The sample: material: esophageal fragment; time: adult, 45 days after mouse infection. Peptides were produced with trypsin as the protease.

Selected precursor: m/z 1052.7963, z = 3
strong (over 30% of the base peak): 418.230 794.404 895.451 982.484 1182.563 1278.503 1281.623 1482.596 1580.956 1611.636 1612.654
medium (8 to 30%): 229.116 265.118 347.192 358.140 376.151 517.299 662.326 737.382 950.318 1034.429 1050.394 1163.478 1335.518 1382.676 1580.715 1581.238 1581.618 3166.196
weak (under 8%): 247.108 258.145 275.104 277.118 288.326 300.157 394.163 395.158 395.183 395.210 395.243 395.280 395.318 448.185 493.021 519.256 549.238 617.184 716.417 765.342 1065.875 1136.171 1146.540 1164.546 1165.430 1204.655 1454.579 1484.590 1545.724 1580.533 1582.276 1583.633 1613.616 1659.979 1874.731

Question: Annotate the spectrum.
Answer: 229.116 -> b2, 247.108 -> int YT-H2O, 258.145 -> y2-H2O, 265.118 -> int YT, 277.118 -> int FE, 300.157 -> int VEA, 347.192 -> y3, 376.151 -> int EYT-H2O, 394.163 -> int EYT, 418.230 -> y4, 517.299 -> y5, 549.238 -> int DYNR, 617.184 -> int PC[+57.0215]DED, 662.326 -> b5, 737.382 -> y7, 794.404 -> y8, 895.451 -> y9, 982.484 -> y10, 1034.429 -> b8, 1163.478 -> b9, 1164.546 -> y12-H2O, 1182.563 -> y12, 1278.503 -> b10, 1281.623 -> y13, 1335.518 -> b11, 1382.676 -> y14, 1482.596 -> b12, 1583.633 -> a13, 1611.636 -> b13, 1612.654 -> b13 M+1

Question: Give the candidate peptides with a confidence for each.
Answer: IDYNRPC[+57.0215]DEDGFEYTVEASTGGYVAAEK (prob. 99%)

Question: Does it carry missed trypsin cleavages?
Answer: Zero.

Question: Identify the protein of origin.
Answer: Fer-1-related (A0A5K4EP01), residues 995 to 1022 (shared; other genes: 4).

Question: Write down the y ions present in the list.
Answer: y3, y4, y5, y7, y8, y9, y10, y12, y13 and y14.